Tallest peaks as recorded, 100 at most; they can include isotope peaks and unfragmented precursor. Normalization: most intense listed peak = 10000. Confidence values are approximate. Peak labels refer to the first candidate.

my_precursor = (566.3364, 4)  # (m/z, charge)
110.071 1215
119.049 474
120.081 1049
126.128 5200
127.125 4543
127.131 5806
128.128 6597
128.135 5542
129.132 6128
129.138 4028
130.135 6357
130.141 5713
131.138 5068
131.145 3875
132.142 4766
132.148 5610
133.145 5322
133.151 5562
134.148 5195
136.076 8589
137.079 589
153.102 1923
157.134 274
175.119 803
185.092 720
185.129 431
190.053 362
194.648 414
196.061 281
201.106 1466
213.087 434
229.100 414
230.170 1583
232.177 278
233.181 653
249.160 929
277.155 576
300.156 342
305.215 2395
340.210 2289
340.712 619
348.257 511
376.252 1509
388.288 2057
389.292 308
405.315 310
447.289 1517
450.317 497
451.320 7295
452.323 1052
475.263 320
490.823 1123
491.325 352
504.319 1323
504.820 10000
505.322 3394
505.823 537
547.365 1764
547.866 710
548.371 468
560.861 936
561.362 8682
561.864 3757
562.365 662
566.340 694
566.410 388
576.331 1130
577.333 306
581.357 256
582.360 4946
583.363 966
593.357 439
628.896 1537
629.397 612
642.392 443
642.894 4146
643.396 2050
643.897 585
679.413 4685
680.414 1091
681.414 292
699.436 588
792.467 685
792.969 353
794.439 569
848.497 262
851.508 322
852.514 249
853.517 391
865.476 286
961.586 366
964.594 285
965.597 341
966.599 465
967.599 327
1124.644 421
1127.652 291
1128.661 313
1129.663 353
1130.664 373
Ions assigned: y1 +K[+304.2071] at 451.320 | y2 +M at 582.360 | y3 +P at 679.413 | y3^2 at 340.210 | y4 +D at 794.439 | y5 +A at 865.476 | b1 +[+304.2071]-A at 376.252 | b2 +A at 447.289 | b3 +E at 576.331 | b4^2 +K[+304.2071] at 504.820 | b5^2 +L at 561.362 | b6^2 +Y at 642.894 | b7^2 +L at 699.436 | b9^2 +AD at 792.467 | a1 at 348.257 | p^4 at 566.340 | internal LA-CO at 157.134 | internal DP-CO at 185.092 | internal LA at 185.129 | internal PM-CO at 201.106 | internal DP at 213.087 | internal PM at 229.100 | internal LY-CO at 249.160 | internal LY at 277.155 | internal LAD at 300.156 | Imm-Y at 136.076 | whole tag at 305.215 | tag reporter at 126.128 | tag reporter at 127.125 | tag reporter at 127.131 | tag reporter at 128.128 | tag reporter at 128.135 | tag reporter at 129.132 | tag reporter at 129.138 | tag reporter at 130.135 | tag reporter at 130.141 | tag reporter at 131.138 | tag reporter at 131.145 | tag reporter at 132.142 | tag reporter at 132.148 | tag reporter at 133.145 | tag reporter at 133.151 | tag reporter at 134.148 | Imm-Y isotope at 137.079 | y3^2 isotope at 340.712 | y1 isotope at 452.323 | b4^2 isotope at 505.322 | b4^2 2nd isotope at 505.823 | b5^2 isotope at 561.864 | b5^2 2nd isotope at 562.365 | b3 isotope at 577.333 | y2 isotope at 583.363 | b6^2 isotope at 643.396 | b6^2 2nd isotope at 643.897 | y3 isotope at 680.414 | y3 2nd isotope at 681.414 | b9^2 isotope at 792.969
Matches: {"[+304.2071]-AAEK[+304.2071]LYLADPMK[+304.2071]": 0.99}
PTMs: a TMTpro tag on the N-terminus, a TMTpro tag on K4 and a TMTpro tag on K12; Molecular formula: C85[13C]21H175N17[15N]6O27S; Precursor error: -4.9 ppm; Intensity explained: 86%; Bond coverage: 11 of 11; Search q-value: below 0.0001; From protein: Signal recognition particle 9 kDa protein (SRP9, P49458); Protein positions: 13-24; Species: Homo sapiens; Residues the ladder does not order: none

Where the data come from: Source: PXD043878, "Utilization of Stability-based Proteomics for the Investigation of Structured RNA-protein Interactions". The material is from Homo sapiens. Experimental condition: strain: LNCaP; material: nuclear lysate. Proteolytic enzyme: trypsin. These are HCD spectra acquired on Orbitrap Exploris 480.